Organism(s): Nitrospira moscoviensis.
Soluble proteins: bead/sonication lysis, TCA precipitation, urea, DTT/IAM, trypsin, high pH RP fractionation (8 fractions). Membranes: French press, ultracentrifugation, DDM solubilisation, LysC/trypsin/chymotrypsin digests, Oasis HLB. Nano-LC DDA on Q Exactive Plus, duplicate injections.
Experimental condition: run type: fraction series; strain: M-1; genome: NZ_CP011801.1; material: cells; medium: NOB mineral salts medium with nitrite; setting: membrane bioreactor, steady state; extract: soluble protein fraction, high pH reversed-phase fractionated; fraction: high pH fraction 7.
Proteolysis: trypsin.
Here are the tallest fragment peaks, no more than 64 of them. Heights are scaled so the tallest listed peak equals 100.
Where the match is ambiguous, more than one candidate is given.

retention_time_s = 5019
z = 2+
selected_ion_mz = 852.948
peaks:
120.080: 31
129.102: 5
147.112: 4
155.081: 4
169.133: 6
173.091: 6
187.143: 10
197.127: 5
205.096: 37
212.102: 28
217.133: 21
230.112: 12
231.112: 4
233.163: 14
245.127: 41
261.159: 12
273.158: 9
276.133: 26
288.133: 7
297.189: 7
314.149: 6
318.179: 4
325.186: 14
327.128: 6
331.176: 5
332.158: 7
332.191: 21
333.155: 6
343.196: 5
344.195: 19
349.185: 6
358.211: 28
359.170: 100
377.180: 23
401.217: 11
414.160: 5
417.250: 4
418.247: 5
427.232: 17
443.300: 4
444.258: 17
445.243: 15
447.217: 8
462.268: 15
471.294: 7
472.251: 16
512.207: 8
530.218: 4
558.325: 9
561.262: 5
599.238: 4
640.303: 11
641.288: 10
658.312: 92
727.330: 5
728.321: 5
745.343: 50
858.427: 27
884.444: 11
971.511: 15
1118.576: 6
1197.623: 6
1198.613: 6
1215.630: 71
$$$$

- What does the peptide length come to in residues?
  The peptide is 16 residues long.

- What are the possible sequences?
  1. FGATIPFILSPNDGQK [very strong]

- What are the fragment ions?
  120.080: imm(F), 129.102: y1-H2O, 147.112: y1, 155.081: internal AT-H2O, 173.091: internal AT, 205.096: b2, 212.102: internal PN, 217.133: internal PF-CO, 230.112: internal GAT, 233.163: internal FI-CO, 245.127: internal PF, 261.159: internal FI, 276.133: b3, 327.128: internal PND, 332.191: y3, 343.196: internal GATI, 349.185: a4, 358.211: internal IPF, 359.170: b4-H2O, 377.180: b4, 414.160: internal SPND, 447.217: y4, 471.294: internal IPFI, 472.251: b5-H2O, 512.207: internal PNDGQ, 558.325: internal PFILS, 561.262: y5, 640.303: y6-H2O, 641.288: y6-NH3, 658.312: y6, 727.330: y7-H2O, 728.321: y7-NH3, 745.343: y7, 858.427: y8, 971.511: y9, 1118.576: y10, 1197.623: y11-H2O, 1198.613: y11-NH3, 1215.630: y11

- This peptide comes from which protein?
  Putative NHL repeat protein (NITMOv2_1342, A0A0K2G9Z7), residues 616 to 631.

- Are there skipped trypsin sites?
  None.

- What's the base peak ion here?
  That peak, m/z 359.170, is b4-H2O: the first 4 residues (FGAT), charge 1+ after loss of water.